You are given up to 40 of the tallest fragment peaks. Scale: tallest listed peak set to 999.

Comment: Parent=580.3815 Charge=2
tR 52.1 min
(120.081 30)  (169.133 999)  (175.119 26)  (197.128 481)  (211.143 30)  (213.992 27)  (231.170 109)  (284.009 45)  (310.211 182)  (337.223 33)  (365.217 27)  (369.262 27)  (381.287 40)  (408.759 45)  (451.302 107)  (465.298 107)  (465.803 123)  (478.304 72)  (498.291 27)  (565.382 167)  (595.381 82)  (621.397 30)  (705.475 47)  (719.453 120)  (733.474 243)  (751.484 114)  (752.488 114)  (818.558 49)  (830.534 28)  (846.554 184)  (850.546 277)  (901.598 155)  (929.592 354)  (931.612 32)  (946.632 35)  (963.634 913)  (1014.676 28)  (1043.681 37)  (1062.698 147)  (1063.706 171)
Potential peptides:
- PVLVRPGPLLV (confidence 99%)
Modifications: none
Calculated mass: 1158.7489 Da
Precursor mass error: -0.4 ppm
Share of listed intensity explained: 80%
Cleavages seen: 8 of 10
Order taken from the database: P6-G7, L10-V11
What each peak is:
169.133 → a2
197.128 → b2
211.143 → int PL
231.170 → y2
310.211 → b3
365.217 → int PGPL
369.262 → int LVR
408.759 → b8²⁺
465.298 → b9²⁺
465.803 → b9²⁺ 13C
478.304 → int PGPLL
565.382 → b5
595.381 → y6
719.453 → b7
751.484 → y7
850.546 → y8
901.598 → a9
929.592 → b9
963.634 → y9
1062.698 → y10
1063.706 → y10 13C

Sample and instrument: Sample origin: Homo sapiens. These are HCD spectra.